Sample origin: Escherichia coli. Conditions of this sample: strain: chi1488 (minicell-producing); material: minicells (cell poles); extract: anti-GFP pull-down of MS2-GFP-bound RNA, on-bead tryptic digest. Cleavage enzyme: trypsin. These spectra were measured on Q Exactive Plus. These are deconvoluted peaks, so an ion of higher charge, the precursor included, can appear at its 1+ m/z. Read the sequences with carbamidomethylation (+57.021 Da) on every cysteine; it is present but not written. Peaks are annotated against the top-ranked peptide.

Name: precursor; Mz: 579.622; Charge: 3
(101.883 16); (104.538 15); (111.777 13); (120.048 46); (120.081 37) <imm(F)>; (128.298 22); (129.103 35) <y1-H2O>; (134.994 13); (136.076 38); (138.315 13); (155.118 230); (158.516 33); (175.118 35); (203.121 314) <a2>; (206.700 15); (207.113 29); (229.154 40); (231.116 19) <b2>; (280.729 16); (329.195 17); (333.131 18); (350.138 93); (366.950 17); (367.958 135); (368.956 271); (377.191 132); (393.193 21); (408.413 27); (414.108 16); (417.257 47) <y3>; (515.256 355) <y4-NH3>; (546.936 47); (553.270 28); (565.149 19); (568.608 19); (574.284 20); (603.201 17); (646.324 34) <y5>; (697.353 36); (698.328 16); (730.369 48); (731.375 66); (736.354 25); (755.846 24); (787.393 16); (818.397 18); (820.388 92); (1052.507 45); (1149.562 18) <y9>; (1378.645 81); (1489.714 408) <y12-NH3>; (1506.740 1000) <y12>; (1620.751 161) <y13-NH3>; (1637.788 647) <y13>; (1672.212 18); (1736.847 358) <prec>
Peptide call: VMNSRLEFNNDNRK
ID confidence: probable
Other candidates: -
Mods: none | Formula: C71H117N25O24S | Monoisotopic mass: 1735.8424 Da | Intensity explained: 64% | Bond coverage: 5 of 13 | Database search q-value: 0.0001 | From protein: Pyruvate kinase I (pykF, P0AD62) | Residues: 338-351 | Protein's organism: Escherichia coli | Observed mass: 1735.844 Da | Order taken from the database: N3-R5, L6-N9, N10-D11, N12-K14